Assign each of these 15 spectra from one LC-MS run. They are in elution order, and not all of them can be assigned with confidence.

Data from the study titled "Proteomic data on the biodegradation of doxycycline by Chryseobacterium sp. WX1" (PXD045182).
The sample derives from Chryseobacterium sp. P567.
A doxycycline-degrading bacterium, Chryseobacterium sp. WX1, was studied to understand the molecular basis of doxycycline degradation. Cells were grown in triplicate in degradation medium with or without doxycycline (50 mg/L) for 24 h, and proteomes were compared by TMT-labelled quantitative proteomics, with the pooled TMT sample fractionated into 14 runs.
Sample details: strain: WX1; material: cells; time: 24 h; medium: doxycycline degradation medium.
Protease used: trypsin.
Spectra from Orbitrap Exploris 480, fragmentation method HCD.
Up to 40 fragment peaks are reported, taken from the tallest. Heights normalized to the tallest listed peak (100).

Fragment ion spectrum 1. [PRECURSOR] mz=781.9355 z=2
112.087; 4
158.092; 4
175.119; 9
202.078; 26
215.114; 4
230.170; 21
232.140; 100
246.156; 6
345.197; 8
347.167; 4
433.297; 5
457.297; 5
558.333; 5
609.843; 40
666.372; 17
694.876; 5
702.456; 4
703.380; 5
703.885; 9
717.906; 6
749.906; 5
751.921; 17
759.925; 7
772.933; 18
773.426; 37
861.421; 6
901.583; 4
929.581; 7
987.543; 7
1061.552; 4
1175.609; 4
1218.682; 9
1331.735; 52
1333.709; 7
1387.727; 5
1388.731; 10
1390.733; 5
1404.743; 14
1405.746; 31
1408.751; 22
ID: [+229.1629]-DK[+229.1629]GGLWTDGR
Reliability: secure, 99%
Also possible: none
Elemental formula: C63[13C]8H113N17[15N]2O20
Monoisotopic mass: 1561.8618 Da
Bonds covered: 7 of 9
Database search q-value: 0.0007
Ion assignments: y(1) (175.119) | y(2) (232.140) | y(3) (347.167) | y(8) (861.421) | y(9) (1218.682) | y(9)++ (609.843) | b(1) (345.197) | b(2) (702.456) | b(5) (929.581) | b(6)++ (558.333) | b(8) (1331.735) | b(8)++ (666.372) | b(9)++ (694.876) | y(1)-NH3 (158.092) | y(2)-NH3 (215.114) | a(5) (901.583) | p-H2O++ (772.933) | p-NH3++ (773.426) | immonium R-NH3 (112.087) | intact tag (230.170)

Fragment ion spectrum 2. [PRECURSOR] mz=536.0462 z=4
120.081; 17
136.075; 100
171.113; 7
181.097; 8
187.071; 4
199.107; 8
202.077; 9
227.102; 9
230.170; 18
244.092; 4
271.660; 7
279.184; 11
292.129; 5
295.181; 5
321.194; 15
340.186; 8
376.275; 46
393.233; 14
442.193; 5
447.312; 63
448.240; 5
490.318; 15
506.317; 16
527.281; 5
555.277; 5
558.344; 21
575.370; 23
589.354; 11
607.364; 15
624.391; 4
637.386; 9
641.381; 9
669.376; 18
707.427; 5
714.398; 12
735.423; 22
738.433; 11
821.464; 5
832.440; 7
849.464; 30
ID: [+229.1629]-YLTQNPTGEGLYQAK[+229.1629]
Reliability: secure, 99%
Also possible: none
Elemental formula: C91[13C]8H155N21[15N]2O29
Monoisotopic mass: 2140.1570 Da
Bonds covered: 9 of 14
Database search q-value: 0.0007
Ion assignments: y(1) (376.275) | y(2) (447.312) | y(3) (575.370) | y(4) (738.433) | b(1) (393.233) | b(2) (506.317) | b(3) (607.364) | b(4) (735.423) | b(5) (849.464) | y(3)-NH3 (558.344) | b(3)-H2O (589.354) | b(5)-NH3 (832.440) | a(4) (707.427) | int(GL) (171.113) | int(PT-H2O) (181.097) | int(GE) (187.071) | int(PT) (199.107) | int(GEG) (244.092) | int(YQ) (292.129) | int(PTGEG) (442.193) | int(PTGEGL) (555.277) | immonium Y (136.075) | intact tag (230.170)

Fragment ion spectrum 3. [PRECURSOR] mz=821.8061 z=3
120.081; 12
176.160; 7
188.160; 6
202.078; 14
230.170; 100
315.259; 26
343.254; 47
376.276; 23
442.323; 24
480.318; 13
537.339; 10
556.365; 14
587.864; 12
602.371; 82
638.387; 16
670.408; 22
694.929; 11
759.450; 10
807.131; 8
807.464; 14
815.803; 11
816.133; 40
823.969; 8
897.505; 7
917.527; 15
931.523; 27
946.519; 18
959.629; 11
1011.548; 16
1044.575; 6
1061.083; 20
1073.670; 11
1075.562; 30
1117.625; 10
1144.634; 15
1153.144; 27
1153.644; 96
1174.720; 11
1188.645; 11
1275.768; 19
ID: [+229.1629]-IVNNFEEITTNK[+229.1629]PEK[+229.1629]
Reliability: secure, 99%
Also possible: none
Elemental formula: C102[13C]12H186N23[15N]3O33
Monoisotopic mass: 2462.3989 Da
Bonds covered: 13 of 14
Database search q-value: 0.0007
Ion assignments: y(1) (376.276) | y(3) (602.371) | y(4) (959.629) | y(4)++ (480.318) | y(5) (1073.670) | y(5)++ (537.339) | y(6) (1174.720) | y(6)++ (587.864) | y(7) (1275.768) | y(7)++ (638.387) | y(8)++ (694.929) | y(9)++ (759.450) | y(10)++ (823.969) | y(11)++ (897.505) | y(13)++ (1011.548) | y(14)++ (1061.083) | b(1) (343.254) | b(2) (442.323) | b(3) (556.365) | b(4) (670.408) | b(6) (946.519) | b(7) (1075.562) | b(8) (1188.645) | b(12)++ (931.523) | b(14)++ (1044.575) | a(1) (315.259) | p-H2O+++ (815.803) | p-NH3+++ (816.133) | immonium F (120.081) | intact tag (230.170)

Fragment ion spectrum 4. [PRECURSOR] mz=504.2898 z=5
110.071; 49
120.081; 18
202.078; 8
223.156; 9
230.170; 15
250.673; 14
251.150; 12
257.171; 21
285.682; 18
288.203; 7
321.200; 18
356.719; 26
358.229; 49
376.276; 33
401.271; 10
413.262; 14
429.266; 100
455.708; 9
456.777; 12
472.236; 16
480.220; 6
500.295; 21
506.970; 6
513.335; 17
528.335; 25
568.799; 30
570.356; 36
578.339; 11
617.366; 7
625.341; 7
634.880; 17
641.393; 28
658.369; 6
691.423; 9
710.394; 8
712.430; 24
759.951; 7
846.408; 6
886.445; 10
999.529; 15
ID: [+229.1629]-QAVENDIHILGVSSLAAGHK[+229.1629]
Reliability: secure, 99%
Also possible: none
Elemental formula: C105[13C]8H187N29[15N]2O33
Monoisotopic mass: 2516.4117 Da
Bonds covered: 17 of 19
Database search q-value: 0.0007
Ion assignments: y(1) (376.276) | y(2) (513.335) | y(2)++ (257.171) | y(3) (570.356) | y(3)++ (285.682) | y(4) (641.393) | y(4)++ (321.200) | y(5) (712.430) | y(5)++ (356.719) | y(6)++ (413.262) | y(7)++ (456.777) | y(8)++ (500.295) | y(10)++ (578.339) | y(11)++ (634.880) | y(12)++ (691.423) | y(13)++ (759.951) | y(13)+++ (506.970) | b(1) (358.229) | b(2) (429.266) | b(3) (528.335) | b(6) (886.445) | b(7) (999.529) | b(8)++ (568.799) | b(9)++ (625.341) | b(11)++ (710.394) | a(2) (401.271) | int(IH-CO) (223.156) | int(IH) (251.150) | int(NDIH) (480.220) | immonium H (110.071) | intact tag (230.170)

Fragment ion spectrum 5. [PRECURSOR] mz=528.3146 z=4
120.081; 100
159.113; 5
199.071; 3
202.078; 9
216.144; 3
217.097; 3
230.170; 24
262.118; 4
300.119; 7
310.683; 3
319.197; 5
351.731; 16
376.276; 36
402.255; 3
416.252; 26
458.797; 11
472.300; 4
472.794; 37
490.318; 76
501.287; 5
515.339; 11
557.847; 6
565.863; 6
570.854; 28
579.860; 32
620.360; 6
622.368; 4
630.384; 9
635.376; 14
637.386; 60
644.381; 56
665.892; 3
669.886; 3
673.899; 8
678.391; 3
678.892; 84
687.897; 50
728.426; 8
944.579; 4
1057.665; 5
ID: [+229.1629]-K[+229.1629]DEILTESVFNK[+229.1629]
Reliability: secure, 99%
Also possible: none
Elemental formula: C87[13C]12H163N18[15N]3O28
Monoisotopic mass: 2109.2290 Da
Bonds covered: 10 of 11
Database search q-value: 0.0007
Ion assignments: y(1) (376.276) | y(2) (490.318) | y(3) (637.386) | y(3)++ (319.197) | b(2)++ (351.731) | b(3)++ (416.252) | b(4) (944.579) | b(4)++ (472.794) | b(5) (1057.665) | b(6)++ (579.860) | b(7)++ (644.381) | b(8)++ (687.897) | y(3)-NH3 (620.360) | y(3)-NH3++ (310.683) | b(6)-H2O++ (570.854) | b(7)-H2O++ (635.376) | b(8)-H2O++ (678.892) | b(9)-H2O++ (728.426) | int(FN) (262.118) | immonium F (120.081) | intact tag (230.170)

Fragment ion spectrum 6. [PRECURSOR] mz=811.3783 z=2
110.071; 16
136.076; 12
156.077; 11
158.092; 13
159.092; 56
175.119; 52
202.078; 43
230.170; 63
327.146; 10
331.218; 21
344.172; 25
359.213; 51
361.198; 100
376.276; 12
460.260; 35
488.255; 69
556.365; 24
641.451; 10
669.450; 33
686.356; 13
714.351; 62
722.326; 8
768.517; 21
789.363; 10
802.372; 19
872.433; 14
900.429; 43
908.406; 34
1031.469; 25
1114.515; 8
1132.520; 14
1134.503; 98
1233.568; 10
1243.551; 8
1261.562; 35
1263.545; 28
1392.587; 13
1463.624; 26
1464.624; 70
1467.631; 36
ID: [+229.1629]-EEPEWMTEWR
Reliability: secure, 99%
Also possible: none
Elemental formula: C70[13C]4H105N16[15N]O22S
Monoisotopic mass: 1620.7445 Da
Bonds covered: 8 of 9
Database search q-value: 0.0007
Ion assignments: y(1) (175.119) | y(2) (361.198) | y(5) (722.326) | y(6) (908.406) | y(8) (1134.503) | y(9) (1263.545) | b(1) (359.213) | b(2) (488.255) | b(4) (714.351) | b(5) (900.429) | b(6) (1031.469) | b(7) (1132.520) | b(8) (1261.562) | y(1)-NH3 (158.092) | y(2)-NH3 (344.172) | b(7)-H2O (1114.515) | b(8)-H2O (1243.551) | a(1) (331.218) | a(2) (460.260) | a(4) (686.356) | a(5) (872.433) | a(8) (1233.568) | p-H2O++ (802.372) | immonium W (159.092) | intact tag (230.170)

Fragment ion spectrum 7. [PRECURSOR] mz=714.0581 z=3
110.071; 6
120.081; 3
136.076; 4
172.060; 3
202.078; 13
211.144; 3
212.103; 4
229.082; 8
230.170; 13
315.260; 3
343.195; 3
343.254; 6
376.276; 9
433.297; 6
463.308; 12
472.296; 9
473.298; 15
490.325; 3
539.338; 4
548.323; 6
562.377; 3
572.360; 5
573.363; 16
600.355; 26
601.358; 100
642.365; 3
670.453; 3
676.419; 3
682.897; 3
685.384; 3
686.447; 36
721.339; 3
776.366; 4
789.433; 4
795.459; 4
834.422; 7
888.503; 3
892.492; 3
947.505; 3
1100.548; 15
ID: [+229.1629]-EQM[+15.9949]SLITSISENVSK[+229.1629]
Reliability: probable, 90%
Also possible: none
Elemental formula: C85[13C]8H160N20[15N]2O32S
Monoisotopic mass: 2139.1499 Da
Bonds covered: 8 of 14
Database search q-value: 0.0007
Ion assignments: y(1) (376.276) | y(2) (463.308) | y(3) (562.377) | y(4) (676.419) | y(6) (892.492) | b(4) (721.339) | b(5) (834.422) | b(6) (947.505) | intact tag (230.170)

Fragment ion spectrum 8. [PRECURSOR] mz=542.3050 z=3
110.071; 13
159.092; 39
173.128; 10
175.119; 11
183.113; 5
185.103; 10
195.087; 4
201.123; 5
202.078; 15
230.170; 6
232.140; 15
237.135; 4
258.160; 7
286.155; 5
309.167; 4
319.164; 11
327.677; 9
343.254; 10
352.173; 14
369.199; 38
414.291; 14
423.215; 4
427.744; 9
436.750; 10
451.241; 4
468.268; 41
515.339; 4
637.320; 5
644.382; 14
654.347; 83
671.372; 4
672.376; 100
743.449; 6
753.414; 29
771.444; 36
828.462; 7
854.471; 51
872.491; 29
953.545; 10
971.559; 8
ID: [+229.1629]-LAEEVTVWVHGR
Reliability: secure, 99%
Also possible: none
Elemental formula: C71[13C]4H118N19[15N]O20
Monoisotopic mass: 1623.8936 Da
Bonds covered: 10 of 11
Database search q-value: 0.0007
Ion assignments: y(1) (175.119) | y(2) (232.140) | y(3) (369.199) | y(3)++ (185.103) | y(4) (468.268) | y(5) (654.347) | y(5)++ (327.677) | y(6) (753.414) | b(1) (343.254) | b(2) (414.291) | b(4) (672.376) | b(5) (771.444) | b(6) (872.491) | b(7) (971.559) | y(3)-NH3 (352.173) | y(4)-NH3 (451.241) | y(5)-NH3 (637.320) | y(5)-NH3++ (319.164) | a(3) (515.339) | a(4) (644.382) | a(5) (743.449) | int(VT-CO) (173.128) | int(VT-H2O) (183.113) | int(HG) (195.087) | int(VT) (201.123) | int(VH) (237.135) | int(VW-CO) (258.160) | int(VW) (286.155) | int(WVH) (423.215) | immonium H (110.071) | immonium W (159.092) | intact tag (230.170)

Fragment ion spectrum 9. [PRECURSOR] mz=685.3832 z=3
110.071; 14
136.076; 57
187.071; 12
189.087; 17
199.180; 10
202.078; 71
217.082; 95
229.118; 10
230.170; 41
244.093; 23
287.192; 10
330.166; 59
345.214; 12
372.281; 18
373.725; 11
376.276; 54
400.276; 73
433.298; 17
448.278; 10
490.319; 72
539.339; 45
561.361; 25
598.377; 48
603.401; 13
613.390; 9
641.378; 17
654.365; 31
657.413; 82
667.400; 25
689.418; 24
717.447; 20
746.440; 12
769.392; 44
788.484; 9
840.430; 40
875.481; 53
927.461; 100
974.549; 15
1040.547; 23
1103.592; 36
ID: [+229.1629]-FALQGEVEYANLGGK[+229.1629]
Reliability: secure, 99%
Also possible: none
Elemental formula: C88[13C]8H150N20[15N]2O27
Monoisotopic mass: 2053.1250 Da
Bonds covered: 13 of 14
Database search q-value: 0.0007
Ion assignments: y(1) (376.276) | y(2) (433.298) | y(3) (490.319) | y(4) (603.401) | y(5) (717.447) | y(6) (788.484) | b(2) (448.278) | b(3) (561.361) | b(4) (689.418) | b(5) (746.440) | b(6) (875.481) | b(7) (974.549) | b(8) (1103.592) | immonium Y (136.076) | intact tag (230.170)

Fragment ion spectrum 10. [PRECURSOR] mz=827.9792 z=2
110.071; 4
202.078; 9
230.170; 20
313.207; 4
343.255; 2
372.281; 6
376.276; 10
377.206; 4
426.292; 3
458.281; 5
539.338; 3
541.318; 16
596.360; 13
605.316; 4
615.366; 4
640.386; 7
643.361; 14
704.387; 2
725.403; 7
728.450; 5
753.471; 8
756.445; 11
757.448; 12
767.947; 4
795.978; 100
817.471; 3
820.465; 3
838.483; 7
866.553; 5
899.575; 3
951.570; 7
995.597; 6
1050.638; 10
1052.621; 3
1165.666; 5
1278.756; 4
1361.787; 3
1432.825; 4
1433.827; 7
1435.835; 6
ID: [+229.1629]-M[+15.9949]IDVLLEGYK[+229.1629]
Reliability: secure, 99%
Also possible: none
Elemental formula: C70[13C]8H129N13[15N]2O21S
Monoisotopic mass: 1653.9417 Da
Bonds covered: 9 of 9
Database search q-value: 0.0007
Ion assignments: y(1) (376.276) | y(2) (539.338) | y(3) (596.360) | y(4) (725.403) | y(5) (838.483) | y(6) (951.570) | y(7) (1050.638) | y(8) (1165.666) | y(9) (1278.756) | b(1) (377.206) | b(3) (605.316) | b(4) (704.387) | b(5) (817.471) | b(2)-CH4SO (426.292) | b(3)-CH4SO (541.318) | b(4)-CH4SO (640.386) | b(5)-CH4SO (753.471) | b(6)-CH4SO (866.553) | b(7)-CH4SO (995.597) | b(8)-CH4SO (1052.621) | p-CH4SO++ (795.978) | intact tag (230.170)

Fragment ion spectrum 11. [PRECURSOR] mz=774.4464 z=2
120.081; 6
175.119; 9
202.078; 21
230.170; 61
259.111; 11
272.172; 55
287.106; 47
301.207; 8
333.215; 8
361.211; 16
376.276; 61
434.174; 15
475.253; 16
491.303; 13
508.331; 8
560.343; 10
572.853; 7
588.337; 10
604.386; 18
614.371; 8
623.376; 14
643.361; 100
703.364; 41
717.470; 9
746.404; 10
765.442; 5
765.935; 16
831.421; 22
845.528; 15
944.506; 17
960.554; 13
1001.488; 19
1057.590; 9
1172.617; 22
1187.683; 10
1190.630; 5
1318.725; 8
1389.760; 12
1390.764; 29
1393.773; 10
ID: [+229.1629]-MNIDQILDK[+229.1629]
Reliability: secure, 99%
Also possible: none
Elemental formula: C62[13C]8H120N14[15N]2O20S
Monoisotopic mass: 1546.8795 Da
Bonds covered: 8 of 8
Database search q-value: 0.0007
Ion assignments: y(1) (376.276) | y(2) (491.303) | y(3) (604.386) | y(4) (717.470) | y(5) (845.528) | y(6) (960.554) | y(8) (1187.683) | b(1) (361.211) | b(2) (475.253) | b(3) (588.337) | b(4) (703.364) | b(5) (831.421) | b(6) (944.506) | b(7) (1057.590) | b(8) (1172.617) | a(1) (333.215) | a(3) (560.343) | p-H2O++ (765.442) | p-NH3++ (765.935) | intact tag (230.170)

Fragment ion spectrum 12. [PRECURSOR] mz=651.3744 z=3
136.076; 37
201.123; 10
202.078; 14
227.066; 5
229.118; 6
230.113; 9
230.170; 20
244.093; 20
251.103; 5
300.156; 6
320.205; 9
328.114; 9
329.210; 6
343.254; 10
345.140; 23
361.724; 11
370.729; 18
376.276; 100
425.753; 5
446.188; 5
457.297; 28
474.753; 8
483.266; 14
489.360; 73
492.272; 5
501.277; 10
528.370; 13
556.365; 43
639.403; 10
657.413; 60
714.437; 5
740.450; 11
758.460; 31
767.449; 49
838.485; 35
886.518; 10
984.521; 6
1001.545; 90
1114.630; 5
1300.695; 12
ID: [+229.1629]-INVTTQDLADYIK[+229.1629]
Reliability: secure, 99%
Also possible: none
Elemental formula: C82[13C]8H148N18[15N]2O27
Monoisotopic mass: 1951.1032 Da
Bonds covered: 12 of 12
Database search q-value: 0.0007
Ion assignments: y(1) (376.276) | y(2) (489.360) | y(4) (767.449) | y(5) (838.485) | b(1) (343.254) | b(2) (457.297) | b(3) (556.365) | b(4) (657.413) | b(5) (758.460) | b(6) (886.518) | b(7) (1001.545) | b(8) (1114.630) | b(10) (1300.695) | b(4)-H2O (639.403) | b(5)-H2O (740.450) | b(7)-NH3 (984.521) | a(3) (528.370) | int(VT) (201.123) | int(DL) (229.118) | int(TQ) (230.113) | int(QD) (244.093) | int(DLA) (300.156) | int(TQD) (345.140) | int(TTQD) (446.188) | immonium Y (136.076) | intact tag (230.170)

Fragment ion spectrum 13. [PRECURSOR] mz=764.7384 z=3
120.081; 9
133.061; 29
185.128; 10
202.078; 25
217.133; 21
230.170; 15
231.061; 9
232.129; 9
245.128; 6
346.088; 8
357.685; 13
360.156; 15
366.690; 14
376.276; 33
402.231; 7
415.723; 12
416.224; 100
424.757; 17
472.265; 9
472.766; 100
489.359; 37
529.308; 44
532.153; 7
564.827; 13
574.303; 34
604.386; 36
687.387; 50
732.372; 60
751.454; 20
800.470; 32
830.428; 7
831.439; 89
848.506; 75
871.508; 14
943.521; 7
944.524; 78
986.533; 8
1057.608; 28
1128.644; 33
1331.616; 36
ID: [+229.1629]-SAGEILADDDDIPFDIK[+229.1629]
Reliability: secure, 99%
Also possible: none
Elemental formula: C96[13C]8H164N20[15N]2O35
Monoisotopic mass: 2291.1939 Da
Bonds covered: 11 of 16
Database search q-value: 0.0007
Ion assignments: y(1) (376.276) | y(2) (489.359) | y(3) (604.386) | y(4) (751.454) | y(5) (848.506) | y(5)++ (424.757) | b(4) (574.303) | b(5) (687.387) | b(6) (800.470) | b(7) (871.508) | b(8) (986.533) | b(11) (1331.616) | int(DDD) (346.088) | int(PFD) (360.156) | immonium F (120.081) | intact tag (230.170)

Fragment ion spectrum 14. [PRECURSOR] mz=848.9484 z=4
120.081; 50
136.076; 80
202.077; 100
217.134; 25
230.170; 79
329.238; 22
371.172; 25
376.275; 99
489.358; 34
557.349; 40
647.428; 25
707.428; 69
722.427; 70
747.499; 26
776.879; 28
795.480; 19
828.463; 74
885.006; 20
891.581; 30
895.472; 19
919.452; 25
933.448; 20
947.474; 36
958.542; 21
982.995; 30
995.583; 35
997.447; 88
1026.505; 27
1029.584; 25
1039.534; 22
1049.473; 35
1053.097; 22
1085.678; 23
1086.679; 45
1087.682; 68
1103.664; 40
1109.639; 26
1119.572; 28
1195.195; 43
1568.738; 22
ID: [+229.1629]-GSSASDSGSDK[+229.1629]DILDALTFTASTPSFK[+229.1629]
Reliability: uncertain, 60%
Also possible: none
Ion assignments: y(1) (376.275) | y(4) (707.428) | b(12)++ (776.879) | b(15)++ (947.474) | b(16)++ (982.995) | b(17)++ (1039.534) | immonium F (120.081) | intact tag (230.170)

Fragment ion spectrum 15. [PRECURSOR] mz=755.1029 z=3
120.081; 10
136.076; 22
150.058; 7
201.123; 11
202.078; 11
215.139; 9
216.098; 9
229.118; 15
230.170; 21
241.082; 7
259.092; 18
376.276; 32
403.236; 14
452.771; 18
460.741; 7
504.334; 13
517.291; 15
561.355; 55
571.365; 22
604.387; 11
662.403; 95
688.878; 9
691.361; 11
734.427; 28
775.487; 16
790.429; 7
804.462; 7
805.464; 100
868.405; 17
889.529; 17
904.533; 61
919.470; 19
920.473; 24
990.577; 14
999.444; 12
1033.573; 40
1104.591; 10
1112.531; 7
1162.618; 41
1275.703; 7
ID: [+229.1629]-SFVNLGEQELVTILDK[+229.1629]
Reliability: uncertain, 60%
Also possible: [+229.1629]-ILFRNMVGDNLVGTAGK[+229.1629] (outside chance, 10%)
The evidence is split between these peptides.
Ion assignments for the first candidate: y(1) (376.276) | y(3) (604.387) | b(8) (1104.591) | y(8)-H2O++ (571.365) | immonium F (120.081) | intact tag (230.170)
Looks chimeric with: [+229.1629]-IIDYAVEELTNITGQK[+229.1629]/3 at m/z 755.76, with y(2) (504.334) | y(3) (561.355) | y(4) (662.403) | b(4) (734.427) | y(5) (775.487) | b(5) (805.464) | y(6) (889.529) | b(6) (904.533) | y(7) (990.577) | b(7) (1033.573) | b(8) (1162.618) | b(9) (1275.703)